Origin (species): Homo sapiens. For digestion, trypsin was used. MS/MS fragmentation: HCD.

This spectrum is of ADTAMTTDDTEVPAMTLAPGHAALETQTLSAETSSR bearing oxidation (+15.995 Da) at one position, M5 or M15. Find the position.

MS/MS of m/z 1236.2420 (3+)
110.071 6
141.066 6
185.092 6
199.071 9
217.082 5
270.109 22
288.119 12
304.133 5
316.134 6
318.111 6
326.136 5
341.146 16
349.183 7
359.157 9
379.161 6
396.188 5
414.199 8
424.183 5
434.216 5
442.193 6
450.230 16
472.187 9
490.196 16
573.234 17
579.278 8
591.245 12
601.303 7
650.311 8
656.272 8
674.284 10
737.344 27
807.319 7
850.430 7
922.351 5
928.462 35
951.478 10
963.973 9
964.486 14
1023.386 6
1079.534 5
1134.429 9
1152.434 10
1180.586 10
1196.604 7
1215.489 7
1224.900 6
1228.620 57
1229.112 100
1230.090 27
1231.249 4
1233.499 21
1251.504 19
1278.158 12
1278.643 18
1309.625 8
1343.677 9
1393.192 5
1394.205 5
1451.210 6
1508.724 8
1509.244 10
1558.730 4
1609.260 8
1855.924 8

M15 is the site: ADTAMTTDDTEVPAM[Oxidation]TLAPGHAALETQTLSAETSSR. b(5) at 490.196, y(24)^2 at 1228.620 and b(12) at 1251.504 can be matched with the modification on M15, but not with it on M5.

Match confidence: 99%
Interpreted peaks: {"349.183": "y(3)", "450.230": "y(4)", "579.278": "y(5)", "650.311": "y(6)", "737.344": "y(7)", "850.430": "y(8)", "951.478": "y(9)", "1079.534": "y(10)", "1180.586": "y(11)", "1309.625": "y(12)", "1855.924": "y(18)", "928.462": "y(18)^2", "963.973": "y(19)^2", "1228.620": "y(24)^2", "1278.158": "y(25)^2", "1393.192": "y(27)^2", "1558.730": "y(30)^2", "1609.260": "y(31)^2", "288.119": "b(3)", "359.157": "b(4)", "490.196": "b(5)", "591.245": "b(6)", "807.319": "b(8)", "922.351": "b(9)", "1023.386": "b(10)", "1152.434": "b(11)", "1251.504": "b(12)", "1196.604": "y(24)-CH4SO^2", "270.109": "b(3)-H2O", "341.146": "b(4)-H2O", "472.187": "b(5)-H2O", "573.234": "b(6)-H2O", "674.284": "b(7)-H2O", "1134.429": "b(11)-H2O", "1233.499": "b(12)-H2O", "199.071": "internal-DT-H2O", "217.082": "internal-DT", "304.133": "internal-TAM", "316.134": "internal-PAM[Oxidation]", "434.216": "internal-PGHAA", "601.303": "internal-PAM[Oxidation]TLA", "110.071": "imm H", "1229.112": "y(24)^2 isotope"}